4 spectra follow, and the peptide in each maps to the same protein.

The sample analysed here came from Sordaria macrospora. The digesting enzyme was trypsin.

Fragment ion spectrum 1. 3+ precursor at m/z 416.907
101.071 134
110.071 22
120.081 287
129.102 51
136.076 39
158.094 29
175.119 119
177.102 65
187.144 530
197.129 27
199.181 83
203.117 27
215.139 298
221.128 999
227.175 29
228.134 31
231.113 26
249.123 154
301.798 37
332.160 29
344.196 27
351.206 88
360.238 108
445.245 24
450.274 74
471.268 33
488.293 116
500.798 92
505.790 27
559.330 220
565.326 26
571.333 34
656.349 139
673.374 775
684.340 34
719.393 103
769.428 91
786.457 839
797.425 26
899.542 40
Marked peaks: 101.071 = immonium Q, 120.081 = immonium F, 158.094 = y1-NH3+, 175.119 = y1+, 187.144 = internal TL-CO, 197.129 = internal TL-H2O, 199.181 = internal LI-CO, 215.139 = internal TL, 221.128 = a2+, 227.175 = internal LI, 228.134 = internal IN, 231.113 = b2-H2O+, 249.123 = b2+, 332.160 = b3-H2O+, 360.238 = y3+, 445.245 = b4-H2O+, 450.274 = y8++, 471.268 = y4-NH3+, 488.293 = y4+, 500.798 = y9++, 559.330 = y5+, 565.326 = y10-H2O++, 656.349 = y6-NH3+, 673.374 = y6+, 769.428 = y7-NH3+, 786.457 = y7+, 899.542 = y8+
Putative peptide: TFTLINAQGKR
Match probability: 99%

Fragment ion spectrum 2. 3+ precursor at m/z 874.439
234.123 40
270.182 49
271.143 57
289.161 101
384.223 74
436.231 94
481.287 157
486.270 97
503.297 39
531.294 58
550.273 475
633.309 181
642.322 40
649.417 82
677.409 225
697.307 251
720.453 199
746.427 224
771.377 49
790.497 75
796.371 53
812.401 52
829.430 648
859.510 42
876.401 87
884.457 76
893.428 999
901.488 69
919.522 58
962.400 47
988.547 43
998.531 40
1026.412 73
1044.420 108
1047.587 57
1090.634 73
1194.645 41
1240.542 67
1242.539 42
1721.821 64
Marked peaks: 270.182 = b3+, 289.161 = y2+, 384.223 = b4+, 436.231 = y3+, 481.287 = internal PINR, 503.297 = a5+, 531.294 = b5+, 550.273 = y4+, 633.309 = y5-CH4SO+, 642.322 = b6-NH3+, 677.409 = internal PINRPV, 697.307 = y5+, 796.371 = y6+, 829.430 = y7-CH4SO+, 876.401 = y7-NH3+, 884.457 = b8-NH3+, 893.428 = y7+, 901.488 = b8+, 998.531 = b9+, 1044.420 = y8+, 1240.542 = y10+
Putative peptide: LGVNFQELPINRPVC(+47.98)PVM(+15.99)NFNR
Match probability: 90%

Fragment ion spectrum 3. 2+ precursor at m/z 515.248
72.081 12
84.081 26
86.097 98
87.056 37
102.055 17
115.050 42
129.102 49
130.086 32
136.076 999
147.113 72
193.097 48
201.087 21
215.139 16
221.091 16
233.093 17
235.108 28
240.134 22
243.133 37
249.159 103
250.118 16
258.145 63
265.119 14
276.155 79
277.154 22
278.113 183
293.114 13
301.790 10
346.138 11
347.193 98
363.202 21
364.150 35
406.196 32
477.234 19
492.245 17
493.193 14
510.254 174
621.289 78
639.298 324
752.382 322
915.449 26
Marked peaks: 84.081 = immonium K-NH3, 86.097 = immonium L/I, 87.056 = a2+, 102.055 = immonium E, 115.050 = b2+, 129.102 = y1-H2O+, 130.086 = y1-NH3+, 136.076 = immonium Y, 147.113 = y1+, 193.097 = internal GY-CO, 201.087 = internal AE, 215.139 = internal LE-CO, 221.091 = internal GY, 235.108 = internal YA, 243.133 = internal LE, 249.159 = internal YL-CO, 250.118 = a3+, 258.145 = y2-H2O+, 265.119 = internal EY-CO, 276.155 = y2+, 277.154 = internal YL, 278.113 = b3+, 293.114 = internal EY, 346.138 = internal EYA-H2O, 347.193 = y3+, 364.150 = internal EYA, 406.196 = internal YLE, 477.234 = internal LEYA, 492.245 = y4-H2O+, 493.193 = internal EYAE, 510.254 = y4+, 621.289 = y5-H2O+, 639.298 = y5+, 752.382 = y6+, 915.449 = y7+
Putative peptide: GGYLEYAEK
Match probability: 99%

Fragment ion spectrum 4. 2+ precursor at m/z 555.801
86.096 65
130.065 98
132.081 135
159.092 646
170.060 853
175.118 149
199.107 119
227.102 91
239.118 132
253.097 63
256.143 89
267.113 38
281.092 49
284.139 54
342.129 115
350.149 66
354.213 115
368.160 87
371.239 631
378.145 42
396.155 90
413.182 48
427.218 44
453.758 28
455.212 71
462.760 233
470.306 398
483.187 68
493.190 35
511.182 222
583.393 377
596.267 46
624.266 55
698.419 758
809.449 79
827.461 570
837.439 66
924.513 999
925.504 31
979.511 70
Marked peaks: 86.096 = immonium L/I, 159.092 = immonium W, 175.118 = y1+, 199.107 = internal PE-CO, 227.102 = internal PE, 256.143 = a2+, 284.139 = b2+, 342.129 = internal PED, 354.213 = y3-NH3+, 371.239 = y3+, 413.182 = b3+, 453.758 = y8-H2O++, 455.212 = internal PEDL, 462.760 = y8++, 470.306 = y4+, 583.393 = y5+, 698.419 = y6+, 809.449 = y7-H2O+, 827.461 = y7+, 924.513 = y8+
Putative peptide: WPEDLVPVR
Match probability: 99%

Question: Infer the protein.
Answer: Catalase (SMACR_04557, A0A8S8ZIV8).

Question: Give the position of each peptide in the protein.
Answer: TFTLINAQGKR (269-279), WPEDLVPVR (353-361), LGVNFQELPINRPVCPVMNFNR (416-437), GGYLEYAEK (468-476).

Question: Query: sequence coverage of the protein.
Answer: They cover 51 of 765 residues (7%).